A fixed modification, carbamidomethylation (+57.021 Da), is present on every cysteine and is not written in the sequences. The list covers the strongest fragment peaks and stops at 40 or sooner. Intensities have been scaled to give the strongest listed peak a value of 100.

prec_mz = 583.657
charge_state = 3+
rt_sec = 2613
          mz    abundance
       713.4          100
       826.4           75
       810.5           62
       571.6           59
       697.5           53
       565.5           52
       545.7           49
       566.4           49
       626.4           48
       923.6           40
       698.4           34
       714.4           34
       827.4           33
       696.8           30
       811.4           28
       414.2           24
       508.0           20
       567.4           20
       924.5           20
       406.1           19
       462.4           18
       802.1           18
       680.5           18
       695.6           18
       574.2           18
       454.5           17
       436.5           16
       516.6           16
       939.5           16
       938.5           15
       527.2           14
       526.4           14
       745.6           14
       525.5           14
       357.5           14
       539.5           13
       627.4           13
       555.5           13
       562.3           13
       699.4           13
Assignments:
713.4: y7+
826.4: y8+
810.5: b7+
545.7: y15+++
626.4: y6+
923.6: b8+
714.4: y7+ isotope
827.4: y8+ isotope
696.8: y13++
811.4: b7+ isotope
508.0: y14+++
924.5: b8+ isotope
462.4: b8++
802.1: b15++
454.5: y4+ or b4+
939.5: y9+
527.2: y10++
745.6: b14++
627.4: y6+ isotope
562.3: b10++
Best candidate: DLKPENLLLSGDGHLK
Probability: 99%
Close rivals: none close
PTMs: none | Formula: C77H129N21O25 | Calculated monoisotopic mass: 1747.9468 Da | Bonds covered: 10 of 15 | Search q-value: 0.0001 | Protein: non-specific serine/threonine protein kinase (CHLRE_11g467568v5, A0A2K3D7A2) | Protein positions: 151-166 | Protein's organism: Chlamydomonas reinhardtii | Neutral mass: 1747.949 Da

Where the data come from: The sample comes from Chlamydomonas reinhardtii. The digest was prepared with trypsin. Frag. method: CID. MS2 resolution: low (0.5 m/z tolerance).